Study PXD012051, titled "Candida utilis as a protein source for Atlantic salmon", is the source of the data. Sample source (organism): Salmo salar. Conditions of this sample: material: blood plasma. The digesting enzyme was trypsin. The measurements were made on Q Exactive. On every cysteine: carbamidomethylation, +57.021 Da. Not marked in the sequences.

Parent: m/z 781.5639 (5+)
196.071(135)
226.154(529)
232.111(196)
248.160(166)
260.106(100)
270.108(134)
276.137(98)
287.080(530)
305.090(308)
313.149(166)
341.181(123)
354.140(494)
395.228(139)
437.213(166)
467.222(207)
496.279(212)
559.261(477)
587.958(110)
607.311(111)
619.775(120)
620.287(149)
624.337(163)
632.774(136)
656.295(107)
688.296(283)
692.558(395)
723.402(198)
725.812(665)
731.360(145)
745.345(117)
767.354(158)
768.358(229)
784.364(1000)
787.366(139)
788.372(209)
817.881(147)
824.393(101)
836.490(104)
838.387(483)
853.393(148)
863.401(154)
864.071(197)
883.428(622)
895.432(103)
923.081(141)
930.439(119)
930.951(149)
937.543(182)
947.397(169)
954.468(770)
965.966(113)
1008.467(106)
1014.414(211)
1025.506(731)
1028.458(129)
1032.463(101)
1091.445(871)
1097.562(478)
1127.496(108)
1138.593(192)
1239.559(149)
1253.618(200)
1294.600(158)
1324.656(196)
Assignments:
m/z 248.160: y2
m/z 395.228: y3
m/z 496.279: y4
m/z 624.337: y5
m/z 784.364: y6
m/z 883.428: y7
m/z 954.468: y8
m/z 1025.506: y9
m/z 1138.593: y10
m/z 1253.618: y11
m/z 1324.656: y12
m/z 731.360: y13 2+
m/z 1294.600: y23 2+
m/z 863.401: y23 3+
m/z 305.090: b3
m/z 1091.445: b10
m/z 607.311: y5-NH3
m/z 287.080: b3-H2O
m/z 226.154: internal-KP
m/z 232.111: internal-CV-CO
m/z 260.106: internal-CV
m/z 270.108: internal-PDG
m/z 276.137: internal-M(+15.99)K
m/z 341.181: internal-KPD
m/z 354.140: internal-SEH
m/z 437.213: internal-DIHA
m/z 467.222: internal-LSEH
Candidate: GSCVEAM(+15.99)KPDPKPDGLSEHYDIHADIAAVCQTFTK
How sure: 90%
Other possibilities: none found
Mods: oxidation on M7
Molecular formula: C167H259N45O57S3
Precursor mass error: -2.1 ppm
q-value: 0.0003
Protein: Albumin 1 (alb1, P21848)
Location: 307-341
Organism: Salmo salar
Observed mass: 3902.783 Da
Order not fixed by the main ion series: G1-C3, V4-D10, P11-K12, P13-I22, T34-K35